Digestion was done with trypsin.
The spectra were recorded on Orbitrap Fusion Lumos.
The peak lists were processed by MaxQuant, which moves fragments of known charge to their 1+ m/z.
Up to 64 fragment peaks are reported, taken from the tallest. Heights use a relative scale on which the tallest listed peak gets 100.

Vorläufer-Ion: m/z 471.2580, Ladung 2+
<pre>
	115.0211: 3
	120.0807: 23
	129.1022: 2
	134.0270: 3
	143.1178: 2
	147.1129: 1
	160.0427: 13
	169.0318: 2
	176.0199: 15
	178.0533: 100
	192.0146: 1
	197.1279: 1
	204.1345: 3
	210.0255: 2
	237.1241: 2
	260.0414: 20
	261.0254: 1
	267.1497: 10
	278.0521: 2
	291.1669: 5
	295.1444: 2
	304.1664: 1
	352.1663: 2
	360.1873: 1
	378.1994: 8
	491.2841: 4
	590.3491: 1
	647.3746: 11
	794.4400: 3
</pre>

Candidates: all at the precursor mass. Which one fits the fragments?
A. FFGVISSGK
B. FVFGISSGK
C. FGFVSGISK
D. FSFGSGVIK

A (FFGVISSGK). Looking at matched b and y ions, we get 10 for A, 6 for B, 5 for C and 2 for D.

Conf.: high
Explained peaks:
120.0807	imm F
647.3746	y7
267.1497	a2
378.1994	y4
291.1669	y3
491.2841	y5
204.1345	y2
794.4400	y8
129.1022	y1-H2O
295.1444	b2
352.1663	b3
147.1129	y1
304.1664	internal-FGV
590.3491	y6
360.1873	y4-H2O